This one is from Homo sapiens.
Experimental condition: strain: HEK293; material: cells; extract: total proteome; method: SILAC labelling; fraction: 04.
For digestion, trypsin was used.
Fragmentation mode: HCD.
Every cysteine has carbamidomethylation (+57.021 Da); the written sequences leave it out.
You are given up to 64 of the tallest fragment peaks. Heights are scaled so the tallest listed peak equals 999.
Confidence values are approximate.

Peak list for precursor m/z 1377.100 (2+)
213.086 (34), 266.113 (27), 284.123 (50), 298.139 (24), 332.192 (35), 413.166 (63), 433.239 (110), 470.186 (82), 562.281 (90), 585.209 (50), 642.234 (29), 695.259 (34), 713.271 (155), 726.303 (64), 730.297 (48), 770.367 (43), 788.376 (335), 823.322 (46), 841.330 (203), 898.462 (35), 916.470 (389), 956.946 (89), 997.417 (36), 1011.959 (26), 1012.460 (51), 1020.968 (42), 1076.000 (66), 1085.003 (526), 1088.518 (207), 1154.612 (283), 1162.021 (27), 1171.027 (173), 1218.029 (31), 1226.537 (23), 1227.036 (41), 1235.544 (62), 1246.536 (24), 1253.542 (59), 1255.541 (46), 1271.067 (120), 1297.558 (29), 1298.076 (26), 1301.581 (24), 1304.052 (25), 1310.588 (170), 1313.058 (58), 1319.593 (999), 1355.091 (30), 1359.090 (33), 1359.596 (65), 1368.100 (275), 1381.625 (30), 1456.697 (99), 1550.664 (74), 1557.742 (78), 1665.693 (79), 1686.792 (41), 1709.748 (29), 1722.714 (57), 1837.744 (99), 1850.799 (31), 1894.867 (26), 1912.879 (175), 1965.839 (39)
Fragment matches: y3 +QGK (332.192), y4 +T (433.239), y5 +E (562.281), y7 +PE (788.376), y8 +K (916.470), y10 +GD (1088.518), y13 +PRD (1456.697), y14 +T (1557.742), y15 +E (1686.792), y17 +PE (1912.879), y17++ (956.946), y18++ +Q (1020.968), y20++ +GA (1085.003), y22++ +GD (1171.027), y23++ +E (1235.544), y24++ +A (1271.067), y25++ +P (1319.593), b2 +DP (213.086), b3 +A (284.123), b4 +E (413.166), b5 +G (470.186), b6 +D (585.209), b7 +G (642.234), b8 +A (713.271), b9 +Q (841.330), b15 (1550.664), b16 +D (1665.693), b17 +G (1722.714), b18 +D (1837.744), b19 +K (1965.839), b25++ (1304.052), y7-H2O (770.367), y8-H2O (898.462), y17-H2O (1894.867), y18-H2O++ (1011.959), y18-NH3++ (1012.460), y20-H2O++ (1076.000), y22-H2O++ (1162.021), y23-H2O++ (1226.537), y23-NH3++ (1227.036), y25-H2O++ (1310.588), b3-H2O (266.113), b8-H2O (695.259), b9-H2O (823.322), prec-H2O++ (1368.100), int. PAE (298.139)
Interpretation: DPAEGDGAQPEETPRDGDKPEETQGK
Certainty: fairly confident, 90%
Formula: C111H173N33O49; Backbone bonds with an ion: 21 of 25; Taxon: Homo sapiens; Observed mass: 2752.185 Da; Order not fixed by the main ion series: P10-E11, P14-R15, P20-E21, Q24-G25